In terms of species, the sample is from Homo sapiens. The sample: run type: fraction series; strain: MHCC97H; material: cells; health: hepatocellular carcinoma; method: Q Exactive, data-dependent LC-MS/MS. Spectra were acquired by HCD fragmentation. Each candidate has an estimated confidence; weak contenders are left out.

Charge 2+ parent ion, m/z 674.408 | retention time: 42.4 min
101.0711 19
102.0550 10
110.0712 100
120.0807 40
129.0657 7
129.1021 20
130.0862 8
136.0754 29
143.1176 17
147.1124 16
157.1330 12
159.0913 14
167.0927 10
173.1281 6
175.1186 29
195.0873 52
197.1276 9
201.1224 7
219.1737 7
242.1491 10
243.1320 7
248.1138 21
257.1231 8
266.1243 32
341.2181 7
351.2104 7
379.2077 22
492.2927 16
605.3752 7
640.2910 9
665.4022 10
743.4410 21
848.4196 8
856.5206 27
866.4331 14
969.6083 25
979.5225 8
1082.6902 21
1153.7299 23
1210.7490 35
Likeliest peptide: HGALLILNELVR
Match probability: 0.99
Calculated monoisotopic mass: 1346.8034 Da
Explained intensity: 69%
Backbone bonds with an ion: 7 of 11
Protein: Serine/threonine-protein kinase mTOR (MTOR, P42345)
Residues: 262-273
Residues whose order the peaks leave open: L7-V11
Fragment annotation:
101.0711: int GA-CO
102.0550: E immonium
110.0712: H immonium
129.0657: int GA
167.0927: a2
175.1186: y1
195.0873: b2
242.1491: int GAL
243.1320: int EL
248.1138: b3-H2O
266.1243: b3
341.2181: int ILN
351.2104: a4
379.2077: b4
492.2927: b5
605.3752: b6
665.4022: p-H2O++
743.4410: y6
856.5206: y7
969.6083: y8
1082.6902: y9
1153.7299: y10
1210.7490: y11